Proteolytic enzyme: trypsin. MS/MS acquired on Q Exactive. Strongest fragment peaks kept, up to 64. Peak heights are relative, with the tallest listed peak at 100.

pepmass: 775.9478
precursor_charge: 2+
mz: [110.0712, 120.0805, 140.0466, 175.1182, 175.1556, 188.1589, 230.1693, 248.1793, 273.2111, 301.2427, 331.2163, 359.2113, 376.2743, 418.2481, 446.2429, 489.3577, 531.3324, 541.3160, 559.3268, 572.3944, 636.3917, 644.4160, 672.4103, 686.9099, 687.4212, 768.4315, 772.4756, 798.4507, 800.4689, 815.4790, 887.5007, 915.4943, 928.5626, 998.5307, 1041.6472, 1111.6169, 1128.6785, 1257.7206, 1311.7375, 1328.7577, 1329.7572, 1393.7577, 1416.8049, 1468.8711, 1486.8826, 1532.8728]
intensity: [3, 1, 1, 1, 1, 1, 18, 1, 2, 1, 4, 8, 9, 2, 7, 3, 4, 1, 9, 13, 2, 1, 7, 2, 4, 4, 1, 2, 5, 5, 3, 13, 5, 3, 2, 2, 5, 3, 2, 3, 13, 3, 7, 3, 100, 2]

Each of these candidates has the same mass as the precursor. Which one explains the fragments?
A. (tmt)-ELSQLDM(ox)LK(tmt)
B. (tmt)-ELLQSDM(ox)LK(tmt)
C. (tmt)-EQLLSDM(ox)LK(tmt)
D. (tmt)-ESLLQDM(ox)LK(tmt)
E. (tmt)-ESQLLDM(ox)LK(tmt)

D, which is (tmt)-ESLLQDM(ox)LK(tmt).

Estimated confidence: very strong
Fragment ions: 230.1693: intact tag | 331.2163: a1 | 359.2113: b1 | 376.2743: y1 | 418.2481: a2 | 446.2429: b2 | 489.3577: y2 | 531.3324: a3 | 541.3160: b3-H2O | 559.3268: b3 | 572.3944: y3-CH4SO | 636.3917: y3 | 644.4160: a4 | 672.4103: b4 | 687.4212: y4-CH4SO | 772.4756: a5 | 800.4689: b5 | 815.4790: y5-CH4SO | 887.5007: a6 | 915.4943: b6 | 928.5626: y6-CH4SO | 998.5307: b7-CH4SO | 1041.6472: y7-CH4SO | 1111.6169: b8-CH4SO | 1128.6785: y8-CH4SO